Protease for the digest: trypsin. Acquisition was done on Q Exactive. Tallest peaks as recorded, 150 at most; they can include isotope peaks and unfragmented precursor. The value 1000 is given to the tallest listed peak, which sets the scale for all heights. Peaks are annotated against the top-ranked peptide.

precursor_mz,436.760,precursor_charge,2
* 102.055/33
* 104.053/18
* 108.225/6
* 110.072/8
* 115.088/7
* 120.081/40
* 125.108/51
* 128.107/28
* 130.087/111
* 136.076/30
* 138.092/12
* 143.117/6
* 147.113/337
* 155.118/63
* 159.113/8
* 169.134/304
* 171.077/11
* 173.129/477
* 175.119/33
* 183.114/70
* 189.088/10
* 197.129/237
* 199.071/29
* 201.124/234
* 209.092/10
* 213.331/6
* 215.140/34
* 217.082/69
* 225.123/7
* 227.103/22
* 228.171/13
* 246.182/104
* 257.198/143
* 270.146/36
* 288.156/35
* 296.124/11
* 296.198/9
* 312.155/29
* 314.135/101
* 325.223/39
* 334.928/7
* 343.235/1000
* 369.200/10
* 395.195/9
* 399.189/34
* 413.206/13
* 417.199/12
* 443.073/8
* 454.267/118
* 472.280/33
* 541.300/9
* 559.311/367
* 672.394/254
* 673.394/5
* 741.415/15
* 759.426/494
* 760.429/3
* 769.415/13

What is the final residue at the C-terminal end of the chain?
It is lysine (K).

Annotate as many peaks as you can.
147.113 y1, 246.182 y2, 343.235 y3, 472.280 y4, 559.311 y5, 672.394 y6, 759.426 y7, 201.124 b2, 130.087 y1-NH3, 228.171 y2-H2O, 325.223 y3-H2O, 454.267 y4-H2O, 541.300 y5-H2O, 741.415 y7-H2O, 183.114 b2-H2O, 296.198 b3-H2O, 173.129 a2, 169.134 int PV-CO, 189.088 int SE-CO, 197.129 int PV, 199.071 int SE-H2O, 209.092 int EP-H2O, 217.082 int SE, 227.103 int EP, 270.146 int SIS-H2O, 288.156 int SIS, 296.124 int SEP-H2O, 314.135 int SEP, 413.206 int SEPV, 417.199 int SISE, 102.055 immonium E, 673.394 y6 isotope, 760.429 y7 isotope

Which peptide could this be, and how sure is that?
LSISEPVK - high

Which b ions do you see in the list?
b2.

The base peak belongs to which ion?
The identity of the m/z 343.235 peak is y3: the last 3 residues (PVK), charge 1+.